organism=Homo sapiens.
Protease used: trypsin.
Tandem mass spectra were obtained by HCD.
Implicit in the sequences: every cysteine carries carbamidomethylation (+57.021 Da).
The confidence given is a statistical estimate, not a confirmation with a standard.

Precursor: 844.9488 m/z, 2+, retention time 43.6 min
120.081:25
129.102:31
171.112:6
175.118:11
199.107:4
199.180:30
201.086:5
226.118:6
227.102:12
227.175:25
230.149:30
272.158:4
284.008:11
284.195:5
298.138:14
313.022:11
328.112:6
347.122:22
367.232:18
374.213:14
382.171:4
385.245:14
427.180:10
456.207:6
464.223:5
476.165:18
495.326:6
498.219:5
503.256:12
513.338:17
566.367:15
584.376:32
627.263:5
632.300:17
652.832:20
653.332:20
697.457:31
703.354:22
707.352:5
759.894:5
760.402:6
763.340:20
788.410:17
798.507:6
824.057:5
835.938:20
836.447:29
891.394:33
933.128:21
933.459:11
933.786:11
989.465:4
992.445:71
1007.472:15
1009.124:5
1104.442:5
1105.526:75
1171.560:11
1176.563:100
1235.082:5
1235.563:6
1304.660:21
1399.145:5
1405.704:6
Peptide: IGLTKALTQMEEAQR
How sure: confident, 99%
Modified residues: none
Elemental formula: C71H125N21O24S
Calculated monoisotopic mass: 1687.8927 Da
Backbone bonds with an ion: 13 of 14
Source protein: Outer kinetochore KNL1 complex subunit ZWINT (ZWINT, O95229)
Residues: 112-126
Species: Homo sapiens
Measured neutral mass: 1687.883 Da
Matched peaks:
mz,ion
171.11,b2
175.12,y1
201.09,internal-EA
230.15,internal-TK
272.16,internal-GLT
284.20,b3
367.23,b4-H2O
374.21,y3
385.25,b4
495.33,b5-H2O
503.26,y4
513.34,b5
566.37,b6-H2O
584.38,b6
632.30,y5
652.83,y11(2+)
653.33,y11(2+) M+1
697.46,b7
703.35,y12(2+)
759.89,y13(2+)
760.40,y13(2+) M+1
763.34,y6
788.41,y14(2+)
798.51,b8
835.94,p-H2O(2+)
836.45,p-NH3(2+)
891.39,y7
992.45,y8
1105.53,y9
1176.56,y10
1304.66,y11
1405.70,y12